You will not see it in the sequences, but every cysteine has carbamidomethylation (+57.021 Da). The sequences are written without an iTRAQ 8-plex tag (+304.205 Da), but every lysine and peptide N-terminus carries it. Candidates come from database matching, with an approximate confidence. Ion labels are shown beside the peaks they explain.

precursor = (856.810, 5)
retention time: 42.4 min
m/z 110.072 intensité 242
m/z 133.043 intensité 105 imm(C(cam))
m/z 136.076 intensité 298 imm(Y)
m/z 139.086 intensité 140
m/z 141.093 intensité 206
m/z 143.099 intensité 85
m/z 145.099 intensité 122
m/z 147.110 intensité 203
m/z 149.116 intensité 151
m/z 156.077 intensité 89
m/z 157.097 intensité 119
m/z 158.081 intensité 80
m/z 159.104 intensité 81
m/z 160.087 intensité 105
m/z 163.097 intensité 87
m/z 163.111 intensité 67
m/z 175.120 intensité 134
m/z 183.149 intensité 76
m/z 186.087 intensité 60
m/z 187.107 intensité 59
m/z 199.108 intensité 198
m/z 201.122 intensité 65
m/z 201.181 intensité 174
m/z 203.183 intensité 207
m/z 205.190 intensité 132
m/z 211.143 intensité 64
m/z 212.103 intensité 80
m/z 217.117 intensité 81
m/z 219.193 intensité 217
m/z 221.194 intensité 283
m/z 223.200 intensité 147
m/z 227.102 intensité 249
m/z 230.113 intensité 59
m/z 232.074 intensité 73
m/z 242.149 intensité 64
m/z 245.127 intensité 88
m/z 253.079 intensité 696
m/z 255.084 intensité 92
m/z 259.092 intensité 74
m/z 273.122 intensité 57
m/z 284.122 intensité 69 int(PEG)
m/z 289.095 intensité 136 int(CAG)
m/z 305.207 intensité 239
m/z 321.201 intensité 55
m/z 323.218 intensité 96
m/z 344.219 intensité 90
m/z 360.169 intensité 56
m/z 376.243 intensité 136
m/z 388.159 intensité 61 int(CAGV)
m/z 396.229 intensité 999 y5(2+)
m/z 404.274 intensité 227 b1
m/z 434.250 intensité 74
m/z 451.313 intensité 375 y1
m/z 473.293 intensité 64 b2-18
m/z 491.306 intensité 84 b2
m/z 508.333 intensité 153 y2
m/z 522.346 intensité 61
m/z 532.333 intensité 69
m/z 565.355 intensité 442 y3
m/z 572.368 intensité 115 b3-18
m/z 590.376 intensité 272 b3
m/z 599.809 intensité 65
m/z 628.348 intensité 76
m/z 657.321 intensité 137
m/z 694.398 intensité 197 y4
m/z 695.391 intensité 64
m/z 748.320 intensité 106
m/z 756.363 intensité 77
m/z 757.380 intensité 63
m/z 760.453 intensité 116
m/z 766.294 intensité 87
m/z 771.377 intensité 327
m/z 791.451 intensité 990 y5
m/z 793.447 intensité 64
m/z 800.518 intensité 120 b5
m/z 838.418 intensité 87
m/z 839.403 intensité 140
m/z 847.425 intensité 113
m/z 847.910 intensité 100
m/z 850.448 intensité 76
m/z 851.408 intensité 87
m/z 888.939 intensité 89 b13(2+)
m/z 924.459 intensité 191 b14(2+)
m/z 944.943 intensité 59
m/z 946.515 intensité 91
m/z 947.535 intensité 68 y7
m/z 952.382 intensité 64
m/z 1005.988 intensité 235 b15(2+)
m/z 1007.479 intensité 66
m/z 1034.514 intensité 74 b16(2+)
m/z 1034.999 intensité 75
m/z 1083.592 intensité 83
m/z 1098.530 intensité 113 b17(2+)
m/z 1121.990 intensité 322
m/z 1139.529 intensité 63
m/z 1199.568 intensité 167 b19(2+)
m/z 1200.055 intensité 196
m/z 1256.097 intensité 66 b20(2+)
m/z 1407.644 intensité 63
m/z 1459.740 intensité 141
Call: VSVPIVSDDECRDAYGQSDIEDSM(ox)ICAGVPEGGK
How sure: confident
Not ruled out: n/a
Modifications: oxidation on M24
Calculated mass: 4279.0180 Da
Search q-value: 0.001
Order not fixed by the main ion series: P4-I5, V6-D13, S18-D19, E21-A27, G28-V29

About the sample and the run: Sample from Penaeus vannamei. Recorded for this sample: material: hepatopancreas; treatment: white spot syndrome virus infection; time: 12 h post infection. Enzyme: trypsin. Recorded on Q Exactive HF.